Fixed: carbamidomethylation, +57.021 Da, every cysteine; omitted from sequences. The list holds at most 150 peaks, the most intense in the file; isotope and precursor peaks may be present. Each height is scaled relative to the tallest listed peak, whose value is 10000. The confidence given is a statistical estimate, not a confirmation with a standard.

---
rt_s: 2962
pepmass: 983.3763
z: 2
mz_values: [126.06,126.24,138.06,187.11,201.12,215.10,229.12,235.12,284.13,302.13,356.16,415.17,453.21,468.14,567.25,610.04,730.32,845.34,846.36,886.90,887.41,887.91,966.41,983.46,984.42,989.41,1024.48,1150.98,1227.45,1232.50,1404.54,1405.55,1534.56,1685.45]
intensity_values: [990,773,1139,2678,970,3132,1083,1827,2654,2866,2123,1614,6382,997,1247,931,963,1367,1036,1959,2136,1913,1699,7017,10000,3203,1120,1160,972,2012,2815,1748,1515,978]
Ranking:
#1 DVSMEGDDQGSDYNPHEA (secure, 99%)
Formula: C78H112N22O36S; Precursor mass error: +2.6 ppm; Explained intensity: 49%; From protein: Protein O-GlcNAcase (ogal, A0AC58GU75); Residues: 288-305; Protein's organism: Danio rerio; Cleavage: one end was not made by the enzyme; Order not shown by the fragments: D1-V2, M4-E5, G6-D7, D8-Q9, G10-S11, H16-A18
Annotated peaks: 453.21 -> y4; 989.41 -> y9; 215.10 -> b2; 302.13 -> b3; 1404.54 -> y13; 187.11 -> a2; 284.13 -> b3-H2O; 356.16 -> y3; 1232.50 -> y11; 235.12 -> int(PH); 1405.55 -> y13 M+1; 415.17 -> b4-H2O; 845.34 -> y7; 567.25 -> y5; 730.32 -> y6

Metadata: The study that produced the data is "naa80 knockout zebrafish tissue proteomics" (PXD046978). The sample was taken from Danio rerio. The sample: material: gut; genotype: wild type. The proteins had been digested by trypsin. Peptides were fragmented with HCD and the spectra were recorded on Orbitrap Exploris 480.